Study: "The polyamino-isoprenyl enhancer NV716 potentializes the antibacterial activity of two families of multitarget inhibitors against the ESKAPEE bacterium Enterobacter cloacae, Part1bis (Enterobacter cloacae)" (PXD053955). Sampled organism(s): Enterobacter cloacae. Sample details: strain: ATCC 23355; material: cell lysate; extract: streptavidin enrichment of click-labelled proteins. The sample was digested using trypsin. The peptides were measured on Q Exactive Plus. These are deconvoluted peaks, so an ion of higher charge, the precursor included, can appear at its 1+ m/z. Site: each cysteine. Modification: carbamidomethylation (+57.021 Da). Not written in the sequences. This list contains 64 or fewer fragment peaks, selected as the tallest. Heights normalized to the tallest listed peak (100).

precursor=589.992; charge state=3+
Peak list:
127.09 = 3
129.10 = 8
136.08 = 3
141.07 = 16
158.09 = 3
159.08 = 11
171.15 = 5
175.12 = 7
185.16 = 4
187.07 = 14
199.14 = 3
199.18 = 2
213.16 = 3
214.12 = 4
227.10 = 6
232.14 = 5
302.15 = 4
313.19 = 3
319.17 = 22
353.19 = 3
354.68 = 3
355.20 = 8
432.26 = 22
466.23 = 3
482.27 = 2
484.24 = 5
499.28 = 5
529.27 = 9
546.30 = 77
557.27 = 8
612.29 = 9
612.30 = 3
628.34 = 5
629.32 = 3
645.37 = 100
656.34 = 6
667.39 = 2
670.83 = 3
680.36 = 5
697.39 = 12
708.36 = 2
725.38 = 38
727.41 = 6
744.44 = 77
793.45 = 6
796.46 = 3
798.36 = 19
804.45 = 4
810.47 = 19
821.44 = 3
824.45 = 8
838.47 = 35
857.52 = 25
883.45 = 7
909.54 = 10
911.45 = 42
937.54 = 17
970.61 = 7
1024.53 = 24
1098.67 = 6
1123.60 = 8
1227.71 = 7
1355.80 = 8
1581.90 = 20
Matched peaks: 175.12 (y1 +R), 232.14 (y2 +G), 319.17 (y3 +S), 432.26 (y4 +L), 546.30 (y5 +N), 645.37 (y6 +V), 744.44 (y7 +V), 857.52 (y8 +L), 970.61 (y9 +L), 1098.67 (y10 +Q), 1227.71 (y11 +E), 1355.80 (y12 +K), 1581.90 (y14 +PE), 187.07 (b2 +AD), 798.36 (b7), 911.45 (b8 +L), 1024.53 (b9 +L), 1123.60 (b10 +V), 158.09 (y1-NH3), 302.15 (y3-NH3), 529.27 (y5-NH3), 628.34 (y6-NH3), 727.41 (y7-NH3), 159.08 (a2), 883.45 (a8), 171.15 (VV-CO internal), 185.16 (LV-CO internal), 199.14 (VV internal), 213.16 (LV internal), 214.12 (VN internal), 227.10 (PE internal), 313.19 (VVN internal), 355.20 (PEK internal), 484.24 (PEKE internal), 499.28 (KEQL internal), 612.30 (PEKEQ internal), 725.38 (PEKEQL internal)
Call: ADPEKEQLLVVNLSGR
Match probability: 99%
Modified residues: none
Intensity explained: 76%
Bond coverage: 13 of 15
Stretches of unproven order: A1-D2, P3-E4